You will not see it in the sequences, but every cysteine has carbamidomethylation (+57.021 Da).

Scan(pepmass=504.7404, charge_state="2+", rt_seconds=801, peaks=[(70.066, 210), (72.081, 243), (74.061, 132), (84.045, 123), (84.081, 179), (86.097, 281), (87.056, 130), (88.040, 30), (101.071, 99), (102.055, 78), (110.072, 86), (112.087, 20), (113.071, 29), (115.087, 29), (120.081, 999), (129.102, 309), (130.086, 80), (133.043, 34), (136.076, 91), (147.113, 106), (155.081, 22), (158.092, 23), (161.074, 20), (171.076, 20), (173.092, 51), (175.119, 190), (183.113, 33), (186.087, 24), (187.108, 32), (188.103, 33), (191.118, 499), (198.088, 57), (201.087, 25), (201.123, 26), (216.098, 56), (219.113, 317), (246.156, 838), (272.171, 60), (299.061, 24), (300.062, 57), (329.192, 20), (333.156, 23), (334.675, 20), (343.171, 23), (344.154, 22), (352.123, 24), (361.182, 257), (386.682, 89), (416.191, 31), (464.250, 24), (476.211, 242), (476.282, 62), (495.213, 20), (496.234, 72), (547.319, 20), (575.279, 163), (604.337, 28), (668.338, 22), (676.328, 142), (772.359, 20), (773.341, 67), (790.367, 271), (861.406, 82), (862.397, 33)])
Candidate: FANTVDN[Deamidated]AR
Estimated confidence: near certain
Lower-ranked matches: nothing close
Calculated monoisotopic mass: 1007.4672 Da; Error: -1.0 ppm; Intensity explained: 69%; Protein: Keratin, type I cytoskeletal 18 (KRT18, P05783); Taxon: Homo sapiens; Observed mass: 1007.466 Da; Order not fixed by the main ion series: none
What each peak is: 72.081 -> V immonium; 74.061 -> T immonium; 87.056 -> N immonium; 88.040 -> D immonium; 112.087 -> R-NH3 immonium; 120.081 -> F immonium; 158.092 -> y1-NH3; 175.119 -> y1; 183.113 -> int. TV-H2O; 186.087 -> int. AN; 188.103 -> int. NT-CO; 191.118 -> a2; 198.088 -> int. NT-H2O; 201.123 -> int. TV; 216.098 -> int. NT; 219.113 -> b2; 246.156 -> y2; 333.156 -> b3; 343.171 -> y3-H2O; 344.154 -> y3-NH3; 361.182 -> y3; 386.682 -> y7-H2O²⁺; 416.191 -> b4-H2O; 476.211 -> y4; 496.234 -> prec-NH3²⁺; 575.279 -> y5; 676.328 -> y6; 772.359 -> y7-H2O; 773.341 -> y7-NH3; 790.367 -> y7; 861.406 -> y8

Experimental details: Taxon: Homo sapiens. Deep proteome profiling of two hepatocellular carcinoma cell lines, Hep3B and MHCC97H, for the Chinese Human Proteome Project covering chromosomes 1, 8 and 20. Each cell line lysate was digested and separated into 24 fractions, and each was analysed in two technical replicates. The sample: run type: fraction series; strain: Hep3B; material: cells; health: hepatocellular carcinoma; method: Q Exactive, data-dependent LC-MS/MS; fraction: fraction 18. Spectra were acquired by HCD fragmentation.